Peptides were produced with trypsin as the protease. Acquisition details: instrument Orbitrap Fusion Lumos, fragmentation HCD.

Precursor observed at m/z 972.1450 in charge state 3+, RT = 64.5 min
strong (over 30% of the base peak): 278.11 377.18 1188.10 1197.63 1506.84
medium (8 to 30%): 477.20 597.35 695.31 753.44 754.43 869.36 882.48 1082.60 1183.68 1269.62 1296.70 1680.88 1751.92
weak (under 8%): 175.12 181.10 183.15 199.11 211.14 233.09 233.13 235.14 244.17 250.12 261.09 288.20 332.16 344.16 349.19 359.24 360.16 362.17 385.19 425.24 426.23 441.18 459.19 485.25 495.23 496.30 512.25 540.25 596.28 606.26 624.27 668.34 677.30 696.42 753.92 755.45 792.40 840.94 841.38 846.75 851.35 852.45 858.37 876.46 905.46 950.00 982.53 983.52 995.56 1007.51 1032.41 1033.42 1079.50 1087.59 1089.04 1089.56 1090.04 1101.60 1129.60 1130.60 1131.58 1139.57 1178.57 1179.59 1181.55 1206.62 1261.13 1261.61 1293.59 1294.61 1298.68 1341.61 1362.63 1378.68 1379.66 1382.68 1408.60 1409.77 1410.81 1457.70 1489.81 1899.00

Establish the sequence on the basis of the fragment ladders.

Precursor m/z 972.1450, charge 3+, neutral mass 2913.413 Da.

The y ions, taken from the C-terminus, build up from water plus a proton (19.018):
y1 175.12: +156.10 = R
y2 288.20: +113.08 = L/I
y3 359.24: +71.04 = A
y4 496.30: +137.06 = H
y5 597.35: +101.05 = T
y6 696.42: +99.07 = V
y7 753.44: +57.02 = G
y8 882.48: +129.04 = E
y9 995.56: +113.08 = L/I
y10 1082.60: +87.04 = S
y11 1197.63: +115.03 = D
y12 1296.70: +99.07 = V
y13 1409.77: +113.07 = L/I
y14 1506.84: +97.07 = P
y ion 1680.88: +174.04 = a stretch that the mass alone does not identify
y ion 1751.92: +71.04 = A
y ion 1899.00: +147.08 = F
From the last y ion up to MH+: 1015.42 = a stretch that the mass alone does not identify

b series (read from the N-terminus; start 1.007, a proton):
b2 278.11: +277.10 = possibly N + Y
b3 377.18: +99.07 = V
b4 540.25: +163.07 = Y
b ion 1408.60: +868.35 = a stretch that the mass alone does not identify

Given the precursor mass, the b ion at 540.25 and the y ion at 1899.00 break bonds that are 476.18 apart: a stretch that the mass alone does not identify

Reading, N- to C-terminus: [277.10 Da]VY[476.18 Da]FA[174.04 Da]PLVDSLEGVTHALR (unresolved stretches are given as masses). L = Leu or Ile.

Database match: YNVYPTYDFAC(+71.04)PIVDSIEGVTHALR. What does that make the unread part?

- YN: calculated 277.106, observed 277.10
- PTYD: calculated 476.191, observed 476.18
- C(+71.04): calculated 174.046, observed 174.04
Total: 2913.401 Da calculated, 2913.413 Da from the precursor.

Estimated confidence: 0.90
Labelled peaks:
ion	m/z
y1	175.12
internal PT-H2O	181.10
internal PI-CO	183.15
internal PT	199.11
internal PI	211.14
a2	250.12
b2-NH3	261.09
b2	278.11
y2	288.20
internal YPT-H2O	344.16
a3	349.19
y3	359.24
b3-NH3	360.16
internal YPT	362.17
b3	377.18
internal C(+71.04)PI	385.19
internal PIVD	425.24
internal PTYD	477.20
y4	496.30
a4	512.25
b4	540.25
y5	597.35
internal PTYDF	624.27
internal PTYDFA	695.31
y6	696.42
y7	753.44
y14++	753.92
y15++	840.94
y22+++	846.75
y16++	876.46
y8	882.48
y17++	950.00
y9	995.56
y18++	1007.51
y10	1082.60
y19++	1089.04
y20++	1139.57
y21++	1188.10
y11	1197.63
y22++	1269.62
y12	1296.70
b11	1408.60
y13	1409.77
y14-NH3	1489.81
y14	1506.84
y15	1680.88
y16	1751.92
y17	1899.00